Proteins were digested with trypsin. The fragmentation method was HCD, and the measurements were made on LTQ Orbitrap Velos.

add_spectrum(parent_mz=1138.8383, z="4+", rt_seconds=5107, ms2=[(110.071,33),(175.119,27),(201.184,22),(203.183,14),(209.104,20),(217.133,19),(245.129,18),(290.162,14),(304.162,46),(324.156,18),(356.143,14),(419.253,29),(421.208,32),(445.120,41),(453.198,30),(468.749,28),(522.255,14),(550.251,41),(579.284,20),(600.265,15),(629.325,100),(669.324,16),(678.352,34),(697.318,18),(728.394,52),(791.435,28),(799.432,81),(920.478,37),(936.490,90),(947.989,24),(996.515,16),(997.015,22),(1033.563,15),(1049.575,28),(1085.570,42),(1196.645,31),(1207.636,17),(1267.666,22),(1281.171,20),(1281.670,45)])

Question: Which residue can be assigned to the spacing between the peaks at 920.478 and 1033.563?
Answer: The spacing comes out at 113.085. That corresponds to leucine or isoleucine (L/I), residue mass 113.084.

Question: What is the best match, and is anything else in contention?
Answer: [+304.2054]-NC[+57.0215]VIELNFGQK[+304.2054]EEPFFPPPEEFVFIHAVPVEER (0.99)

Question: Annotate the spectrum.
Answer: 110.071 imm. H, 175.119 y1, 209.104 internal-HA, 217.133 internal-PF-CO, 245.129 internal-PF, 304.162 y2, 324.156 internal-PPE, 356.143 internal-EEP, 419.253 b1, 421.208 internal-PPPE, 453.198 internal-PPEE, 468.749 y8++, 550.251 internal-PPPEE, 579.284 b2, 600.265 internal-PPEEF, 629.325 y5, 678.352 b3, 697.318 internal-PPPEEF, 728.394 y6, 791.435 b4, 799.432 y7, 920.478 b5, 936.490 y8, 947.989 y16++, 996.515 y17++, 997.015 y17++ M+1, 1033.563 b6, 1049.575 y9, 1085.570 b13++, 1196.645 y10, 1207.636 b15++, 1281.171 b16++, 1281.670 b16++ M+1

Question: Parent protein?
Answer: Heterogeneous nuclear ribonucleoprotein U-like protein 2 (Hnrnpul2, A6HZV0, Rattus norvegicus), residues 418 to 450.